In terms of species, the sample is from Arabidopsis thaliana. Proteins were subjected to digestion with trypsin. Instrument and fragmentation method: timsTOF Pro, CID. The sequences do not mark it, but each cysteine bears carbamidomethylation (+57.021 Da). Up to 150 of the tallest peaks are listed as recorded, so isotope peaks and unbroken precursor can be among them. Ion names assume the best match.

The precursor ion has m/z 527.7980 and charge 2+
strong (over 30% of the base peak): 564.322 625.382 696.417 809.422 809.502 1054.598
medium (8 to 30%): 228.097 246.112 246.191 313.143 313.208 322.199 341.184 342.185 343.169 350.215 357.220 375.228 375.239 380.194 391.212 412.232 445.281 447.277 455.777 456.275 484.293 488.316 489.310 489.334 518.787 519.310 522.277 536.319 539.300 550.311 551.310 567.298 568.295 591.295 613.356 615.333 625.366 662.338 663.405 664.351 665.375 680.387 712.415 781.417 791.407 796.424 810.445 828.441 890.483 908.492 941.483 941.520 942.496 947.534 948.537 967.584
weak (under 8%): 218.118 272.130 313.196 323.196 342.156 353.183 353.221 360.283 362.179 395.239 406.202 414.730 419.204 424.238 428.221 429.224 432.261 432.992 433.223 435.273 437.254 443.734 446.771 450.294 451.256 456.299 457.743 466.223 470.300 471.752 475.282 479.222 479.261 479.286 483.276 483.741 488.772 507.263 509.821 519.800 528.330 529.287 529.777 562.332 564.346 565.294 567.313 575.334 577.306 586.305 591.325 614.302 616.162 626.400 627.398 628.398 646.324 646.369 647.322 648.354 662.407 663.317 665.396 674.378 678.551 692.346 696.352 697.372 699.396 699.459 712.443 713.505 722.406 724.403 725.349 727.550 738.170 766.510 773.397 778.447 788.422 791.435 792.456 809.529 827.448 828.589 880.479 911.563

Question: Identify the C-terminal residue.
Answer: Lysine (K)

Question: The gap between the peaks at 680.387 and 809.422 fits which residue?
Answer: Measured gap 129.035 versus residue mass 129.043: a match to glutamate (E).

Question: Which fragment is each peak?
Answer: a3 at 218.118; b3-H2O at 228.097; b3 at 246.112; y5^2 at 313.196; b4-H2O at 341.184; y3-H2O at 357.220; y3 at 375.228; b5-H2O at 412.232; y8-H2O^2 at 446.771; y8^2 at 455.777; y8^2 M+1 at 456.275; y4-H2O at 470.300; y9-H2O^2 at 475.282; y9^2 at 484.293; y4 at 488.316; parent-H2O^2 at 518.787; a6 at 539.300; b6 at 567.298; y5 at 625.366; b7 at 680.387; y6 at 696.417; b8-H2O at 791.407; b8 at 809.422; y7 at 809.502; b9-H2O at 890.483; b9 at 908.492; y9 at 967.584; parent at 1054.598

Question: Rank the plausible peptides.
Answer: SGTLAHIEVK
Match probability: 99%

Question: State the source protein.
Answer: CENP-V/GFA domain-containing protein (AN1_LOCUS22472, A0A654G1T2), residues 104 to 113 (other genes whose proteins hold it: 2).

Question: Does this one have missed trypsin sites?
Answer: It has none.

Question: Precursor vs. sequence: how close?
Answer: Error in ppm: -0.4 (calculated m/z 527.7982).